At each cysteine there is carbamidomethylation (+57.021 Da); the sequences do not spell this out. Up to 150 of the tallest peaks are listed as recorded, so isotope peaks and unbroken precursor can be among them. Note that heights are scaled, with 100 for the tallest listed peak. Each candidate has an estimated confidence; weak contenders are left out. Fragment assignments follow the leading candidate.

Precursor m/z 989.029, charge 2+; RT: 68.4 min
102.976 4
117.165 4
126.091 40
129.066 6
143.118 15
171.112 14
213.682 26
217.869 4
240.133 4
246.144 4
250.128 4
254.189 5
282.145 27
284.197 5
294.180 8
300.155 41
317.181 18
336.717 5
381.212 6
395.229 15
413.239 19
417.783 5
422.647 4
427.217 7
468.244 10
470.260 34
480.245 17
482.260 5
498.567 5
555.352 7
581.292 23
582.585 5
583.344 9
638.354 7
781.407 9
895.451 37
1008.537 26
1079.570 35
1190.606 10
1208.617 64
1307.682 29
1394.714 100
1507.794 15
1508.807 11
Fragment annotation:
126.091,imm(K(ac)-17)
143.118,a2
171.112,b2
282.145,b3-18
284.197,int K[Acetyl]L
294.180,y2
300.155,b3
395.229,int EK[Acetyl]L-18
413.239,int EK[Acetyl]L
470.260,b4
480.245,y4
555.352,a5
581.292,y5
583.344,b5
781.407,y7
895.451,y8
1008.537,y9
1079.570,y10
1190.606,y11-18
1208.617,y11
1307.682,y12
1394.714,y13
1507.794,y14
1508.807,y14 isotope
Possible peptides: {"AVEK[Acetyl]LSVEALNSLTGEFK": 0.99}
Formula: C88H145N21O30 | Theoretical neutral mass: 1976.0466 Da | Share of listed intensity explained: 81% | Cleavages seen: 13 of 17 | From protein: Creatine kinase M-type (Ckm, P07310) | Protein positions: 153-170 | Measured neutral mass: 1976.043 Da | Residues the ladder does not order: A1-V2, S12-L13, G15-E16, F17-K18

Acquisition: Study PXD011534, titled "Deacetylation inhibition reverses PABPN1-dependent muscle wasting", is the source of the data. In terms of species, the sample is from Mus musculus. Conditions of this sample: genotype: PABPN1 knockdown (shRNA); extract: acetyl-lysine peptide enrichment. enzyme=trypsin. Instrument for these spectra: Q Exactive.